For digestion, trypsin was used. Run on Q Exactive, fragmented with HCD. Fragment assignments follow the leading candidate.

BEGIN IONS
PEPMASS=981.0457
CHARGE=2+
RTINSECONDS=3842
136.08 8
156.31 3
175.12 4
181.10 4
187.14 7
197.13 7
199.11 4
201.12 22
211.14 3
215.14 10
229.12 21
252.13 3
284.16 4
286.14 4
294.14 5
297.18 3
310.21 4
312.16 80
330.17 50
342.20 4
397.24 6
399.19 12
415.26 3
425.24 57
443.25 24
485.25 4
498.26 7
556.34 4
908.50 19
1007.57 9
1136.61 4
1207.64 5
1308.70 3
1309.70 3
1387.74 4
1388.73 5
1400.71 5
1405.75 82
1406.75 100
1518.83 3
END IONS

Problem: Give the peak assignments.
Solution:
- 136.08: immonium Y
- 175.12: y1+
- 181.10: PT-H2O internal
- 187.14: LT-CO internal
- 197.13: VP internal
- 199.11: PT internal
- 201.12: a2+
- 211.14: IP internal
- 215.14: LT internal
- 229.12: b2+
- 310.21: VPL internal
- 312.16: b3-H2O+
- 330.17: b3+
- 399.19: PTAE internal
- 415.26: a4+
- 425.24: b4-H2O+
- 443.25: b4+
- 485.25: y3+
- 498.26: PTAEV internal
- 556.34: b5+
- 908.50: y7+
- 1007.57: y8+
- 1136.61: y9+
- 1207.64: y10+
- 1308.70: y11+
- 1309.70: y11+ 13C
- 1387.74: y12-H2O+
- 1388.73: y12-H2O+ 13C
- 1405.75: y12+
- 1406.75: y12+ 13C
- 1518.83: y13+

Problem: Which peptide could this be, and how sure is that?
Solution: {"DLTLIPTAEVPLVNYFR": "99%"}

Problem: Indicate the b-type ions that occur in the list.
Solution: b2, b3, b4 and b5.

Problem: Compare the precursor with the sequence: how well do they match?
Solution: Theoretical m/z = 981.0408, thus error = +5.0 ppm.